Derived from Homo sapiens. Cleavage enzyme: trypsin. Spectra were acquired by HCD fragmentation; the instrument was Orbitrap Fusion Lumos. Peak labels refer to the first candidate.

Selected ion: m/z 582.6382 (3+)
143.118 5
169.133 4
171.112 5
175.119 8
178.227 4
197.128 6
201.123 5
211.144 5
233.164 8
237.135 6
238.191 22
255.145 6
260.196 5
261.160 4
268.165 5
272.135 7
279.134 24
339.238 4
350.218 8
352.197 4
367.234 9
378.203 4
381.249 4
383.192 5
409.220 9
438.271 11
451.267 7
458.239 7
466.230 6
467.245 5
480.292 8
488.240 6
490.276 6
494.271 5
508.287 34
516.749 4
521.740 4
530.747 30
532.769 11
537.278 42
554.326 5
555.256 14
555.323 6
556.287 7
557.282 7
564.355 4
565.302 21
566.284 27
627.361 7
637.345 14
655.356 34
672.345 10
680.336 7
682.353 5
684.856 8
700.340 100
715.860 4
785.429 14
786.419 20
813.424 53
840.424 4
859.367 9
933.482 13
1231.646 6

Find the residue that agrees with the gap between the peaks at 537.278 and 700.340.
The residue matching the gap of 163.062 is tyrosine (Y), residue mass 163.063.

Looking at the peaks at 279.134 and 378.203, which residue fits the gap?
The gap comes to 99.069. The residue that fits is valine (V), residue mass 99.068.

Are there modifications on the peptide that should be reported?
No, there is none to report.

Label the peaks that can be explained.
ion	m/z
b2+	272.135
y2+	279.134
int IHV	350.218
int TIH	352.197
y3+	378.203
int GTIH	409.220
int TIHV	451.267
y8-H2O++	458.239
y8++	467.245
b5+	537.278
a6+	672.345
b12++	684.856
b6+	700.340
a7+	785.429
y7+	786.419
b7+	813.424
y8+	933.482
b11+	1231.646

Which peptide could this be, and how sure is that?
1. RDPPAYLFGTIHVPY (high)